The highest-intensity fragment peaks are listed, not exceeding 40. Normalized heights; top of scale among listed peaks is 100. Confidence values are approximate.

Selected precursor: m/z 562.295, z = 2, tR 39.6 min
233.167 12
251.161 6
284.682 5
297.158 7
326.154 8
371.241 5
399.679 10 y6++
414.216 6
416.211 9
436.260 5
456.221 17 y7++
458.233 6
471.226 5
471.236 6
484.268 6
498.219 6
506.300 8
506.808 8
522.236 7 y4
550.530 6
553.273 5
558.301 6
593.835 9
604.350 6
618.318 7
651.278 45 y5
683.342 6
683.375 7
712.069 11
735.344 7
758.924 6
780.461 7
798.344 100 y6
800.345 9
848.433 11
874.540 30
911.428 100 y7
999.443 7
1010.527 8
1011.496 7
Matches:
* IVLFEM(ox)EAR (0.99)
Modified residues: oxidation on M6
Molecular formula: C50H82N12O15S
Matched intensity: 52%
Bonds covered: 4 of 8
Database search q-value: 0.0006
From protein: Copine-3 (CPNE3, A5PJY9)
Location: 140-148
Protein's organism: Bos taurus
Residues whose order the peaks leave open: I1-V2, M6-R9

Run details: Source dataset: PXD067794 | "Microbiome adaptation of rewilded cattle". This one is from Bos taurus. Experimental condition: material: feces; setting: rewilded free-ranging herd, forest and coastal foraging; extract: microbial cell protein, in-gel tryptic digest. For digestion, trypsin was used. For these measurements the instrument was timsTOF Pro.